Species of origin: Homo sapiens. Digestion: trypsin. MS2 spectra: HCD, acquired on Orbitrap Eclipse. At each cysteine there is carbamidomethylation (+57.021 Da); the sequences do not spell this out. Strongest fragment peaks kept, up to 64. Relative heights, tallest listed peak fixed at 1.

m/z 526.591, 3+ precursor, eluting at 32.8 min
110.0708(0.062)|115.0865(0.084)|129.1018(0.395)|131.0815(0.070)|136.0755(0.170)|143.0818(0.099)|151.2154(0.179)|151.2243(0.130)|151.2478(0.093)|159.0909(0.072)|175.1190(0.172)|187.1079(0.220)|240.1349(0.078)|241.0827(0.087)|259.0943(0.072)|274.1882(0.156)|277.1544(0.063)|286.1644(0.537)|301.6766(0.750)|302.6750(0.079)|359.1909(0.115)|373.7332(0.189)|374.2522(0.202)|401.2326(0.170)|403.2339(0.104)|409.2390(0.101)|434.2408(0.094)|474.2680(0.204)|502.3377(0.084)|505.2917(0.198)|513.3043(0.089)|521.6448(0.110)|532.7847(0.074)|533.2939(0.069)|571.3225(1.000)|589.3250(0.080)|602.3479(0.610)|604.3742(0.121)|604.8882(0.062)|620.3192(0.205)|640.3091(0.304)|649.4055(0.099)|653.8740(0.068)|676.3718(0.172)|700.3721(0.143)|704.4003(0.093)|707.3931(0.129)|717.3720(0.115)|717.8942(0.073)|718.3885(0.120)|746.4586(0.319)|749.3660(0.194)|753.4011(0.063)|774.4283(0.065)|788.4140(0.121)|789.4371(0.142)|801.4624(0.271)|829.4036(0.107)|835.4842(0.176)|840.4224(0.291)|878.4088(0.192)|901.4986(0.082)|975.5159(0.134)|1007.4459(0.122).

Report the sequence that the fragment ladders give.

A neutral mass of 1576.751 Da follows from the precursor at m/z 526.591 with charge 3+.

Starting from water plus a proton (19.018), the y series reads from the C-terminus:
y1 175.1190: +156.1012 = R
y2 274.1882: +99.0692 = V
y3 403.2339: +129.0457 = E
y4 474.2680: +71.0341 = A
y5 571.3225: +97.0545 = P
y6 700.3721: +129.0496 = E
y7 829.4036: +129.0315 = E
The last y ion falls 748.35 short of MH+, which corresponds to an open gap

b ladder (N-terminus first), start = proton (1.007):
b(n) 434.2408: +433.2335 = an open gap
b(n) 620.3192: +186.0784 = W
b(n) 749.3660: +129.0468 = E
b(n) 878.4088: +129.0428 = E
b(n) 1007.4459: +129.0371 = E

Result: [433.2335 Da]WEEEPAEVR, incomplete where a mass is shown.

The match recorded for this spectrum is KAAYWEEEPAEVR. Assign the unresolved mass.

- KAAY: calculated 433.233, observed 433.2335
Its calculated mass is 1576.752 Da, and the precursor gives 1576.751.

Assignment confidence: 99%
Annotation:
136.0755	Y immonium
159.0909	W immonium
175.1190	y1+
274.1882	y2+
277.1544	y5-H2O++
286.1644	y5++
403.2339	y3+
434.2408	b4+
474.2680	y4+
571.3225	y5+
620.3192	b5+
700.3721	y6+
749.3660	b6+
829.4036	y7+
878.4088	b7+
1007.4459	b8+
Probably co-isolated: AAEKLYLADPMKAR (3+, m/z 526.29): b2+ 143.0818, y3+ 374.2522, y4+ 505.2917, b5+ 513.3043, y5+ 602.3479, b6+ 676.3718, y6+ 717.3720, y7+ 788.4140, y8+ 901.4986, b9+ 975.5159